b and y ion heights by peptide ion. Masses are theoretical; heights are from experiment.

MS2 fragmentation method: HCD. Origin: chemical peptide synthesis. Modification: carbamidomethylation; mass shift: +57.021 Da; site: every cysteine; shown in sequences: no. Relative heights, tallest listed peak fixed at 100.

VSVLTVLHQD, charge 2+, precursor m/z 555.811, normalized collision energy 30
134.04:10.0 [y1]
187.11:47.0 [b2]
262.10:11.0 [y2]
286.18:23.0 [b3]
399.16:56.0 [y3]
399.26:10.0 [b4]
413.23:4.0 [y7++]
500.31:5.0 [b5]
512.25:38.0 [y4]
611.31:29.0 [y5]
712.36:100.0 [y6]
825.45:79.0 [y7]
924.51:34.0 [y8]
1011.55:31.0 [y9]

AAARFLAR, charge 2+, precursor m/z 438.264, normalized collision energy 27
143.08:41.0 [b2]
175.12:100.0 [y1]
214.12:6.0 [b3]
246.16:10.0 [y2]
315.69:3.0 [b6++]
331.71:4.0 [y5++]
359.24:12.0 [y3]
367.23:10.0 [y6++]
370.22:15.0 [b4]
402.75:7.0 [y7++]
506.31:41.0 [y4]
517.29:7.0 [b5]
630.37:32.0 [b6]
701.41:82.0 [b7]

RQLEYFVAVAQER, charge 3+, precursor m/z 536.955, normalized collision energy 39
175.12:27.0 [y1]
264.15:2.0 [b4++]
285.17:3.0 [b2]
301.67:1.0 [y5++]
304.16:7.0 [y2]
345.68:1.0 [b5++]
398.25:6.0 [b3]
419.22:2.0 [b6++]
432.22:20.0 [y3]
503.26:79.0 [y4]
504.27:14.0 [b8++]
527.29:64.0 [b4]
602.33:56.0 [y5]
673.36:100.0 [y6]
690.36:82.0 [b5]
772.43:25.0 [y7]
837.43:70.0 [b6]
919.50:3.0 [y8]
936.49:12.0 [b7]
1007.53:11.0 [b8]

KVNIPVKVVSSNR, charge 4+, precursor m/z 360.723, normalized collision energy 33
175.12:100.0 [y1]
228.17:17.9 [b2]
232.12:2.4 [y4++]
289.16:21.4 [y2]
329.20:10.7 [y9+++]
342.21:57.2 [b3]
376.19:45.2 [y3]
395.23:17.9 [y7++]
439.79:8.3 [b8++]
444.77:6.0 [y8++]
455.30:17.9 [b4]
463.23:58.3 [y4]
493.29:15.5 [y9++]
552.35:2.4 [b5]
562.29:44.1 [y5]
651.42:11.9 [b6]
661.36:44.1 [y6]
779.51:3.6 [b7]
789.46:27.4 [y7]
888.53:3.6 [y8]

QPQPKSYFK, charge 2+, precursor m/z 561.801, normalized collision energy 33
147.11:100.0 [y1]
226.12:18.0 [b2]
290.17:5.0 [b5++]
294.18:43.0 [y2]
385.22:8.0 [y6++]
451.23:3.0 [b4]
457.24:15.0 [y3]
488.75:7.0 [b8++]
497.77:5.0 [y8++]
544.28:38.0 [y4]
672.37:12.0 [y5]
769.42:84.0 [y6]
897.48:10.0 [y7]
976.49:12.0 [b8]

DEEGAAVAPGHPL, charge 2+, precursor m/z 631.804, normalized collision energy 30
132.10:2.0 [y1]
229.15:16.0 [y2]
245.08:52.0 [b2]
366.21:10.0 [y3]
374.12:15.0 [b3]
423.24:4.0 [y4]
431.14:14.0 [b4]
502.18:17.0 [b5]
520.29:100.0 [y5]
573.22:22.0 [b6]
591.32:79.0 [y6]
672.28:7.0 [b7]
690.39:31.0 [y7]
743.32:3.0 [b8]
761.43:40.0 [y8]
832.47:9.0 [y9]
889.49:24.0 [y10]
1018.53:7.0 [y11]

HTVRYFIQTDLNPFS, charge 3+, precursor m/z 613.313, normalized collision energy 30
106.05:2.0 [y1]
239.11:5.0 [b2]
253.12:4.0 [y2]
350.17:19.0 [y3]
402.71:2.0 [b6++]
459.25:5.0 [b7++]
523.28:16.0 [b8++]
573.81:8.0 [b9++]
631.32:100.0 [b10++]
657.35:1.0 [b5]
687.86:47.0 [b11++]
744.88:97.0 [b12++]
804.42:4.0 [b6]
917.50:7.0 [b7]
1045.56:4.0 [b8]
1146.61:1.0 [b9]
1261.63:4.0 [b10]
1374.72:1.0 [b11]

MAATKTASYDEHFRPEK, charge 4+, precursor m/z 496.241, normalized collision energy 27
147.11:2.0 [y1]
203.08:8.0 [b2]
373.21:1.0 [y3]
407.22:3.0 [y6++]
471.74:9.0 [y7++]
529.26:2.0 [y8++]
529.31:1.0 [y4]
536.60:5.0 [y13+++]
570.28:8.0 [y14+++]
593.96:49.0 [y15+++]
604.31:1.0 [b6]
610.79:3.0 [y9++]
612.62:2.0 [b16+++]
617.64:100.0 [y16+++]
654.30:8.0 [y10++]
676.38:3.0 [y5]
689.82:8.0 [y11++]
740.35:16.0 [y12++]
804.39:5.0 [y13++]
813.44:2.0 [y6]
854.92:3.0 [y14++]

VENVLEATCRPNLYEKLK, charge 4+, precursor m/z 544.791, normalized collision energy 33
147.11:32.4 [y1]
229.12:58.1 [b2]
260.20:29.7 [y2]
340.70:4.1 [y5++]
343.16:77.1 [b3]
388.29:14.9 [y3]
442.23:40.6 [b4]
474.59:6.8 [y11+++]
517.33:13.5 [y4]
555.31:10.8 [b5]
580.84:5.4 [y9++]
660.86:40.6 [y10++]
680.40:13.5 [y5]
684.36:9.5 [b6]
711.38:70.3 [y11++]
746.90:100.0 [y12++]
811.42:95.9 [y13++]
867.96:72.9 [y14++]
917.50:9.5 [y15++]
1004.58:5.4 [y8]

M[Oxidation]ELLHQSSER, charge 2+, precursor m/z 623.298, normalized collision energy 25
175.12:15.0 [y1]
277.09:33.0 [b2]
304.16:4.0 [y2]
372.18:15.0 [y6++]
390.17:65.0 [b3]
391.19:8.0 [y3]
428.72:8.0 [y7++]
478.23:25.0 [y4]
485.26:31.0 [y8++]
503.25:20.0 [b4]
549.78:4.0 [y9++]
606.28:60.0 [y5]
640.31:29.0 [b5]
743.34:100.0 [y6]
768.37:15.0 [b6]
855.40:5.0 [b7]
856.43:57.0 [y7]
969.51:26.0 [y8]
1071.48:11.0 [b9]
1098.55:3.0 [y9]

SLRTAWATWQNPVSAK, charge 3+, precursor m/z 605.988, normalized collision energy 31
147.11:27.0 [y1]
218.15:10.0 [y2]
251.16:4.0 [y5++]
305.18:38.0 [y3]
357.22:4.0 [b3]
358.20:5.0 [b6++]
372.21:3.0 [y7++]
393.72:17.0 [b7++]
404.25:3.0 [y4]
444.24:12.0 [b8++]
458.27:3.0 [b4]
465.25:19.0 [y8++]
501.30:87.0 [y5]
515.77:5.0 [y9++]
529.31:22.0 [b5]
537.28:3.0 [b9++]
615.35:100.0 [y6]
715.39:54.0 [b6]
743.40:97.0 [y7]
786.43:81.0 [b7]
887.47:91.0 [b8]
929.48:41.0 [y8]
1030.53:25.0 [y9]
1073.55:13.0 [b9]
1201.61:3.0 [b10]
1315.65:3.0 [b11]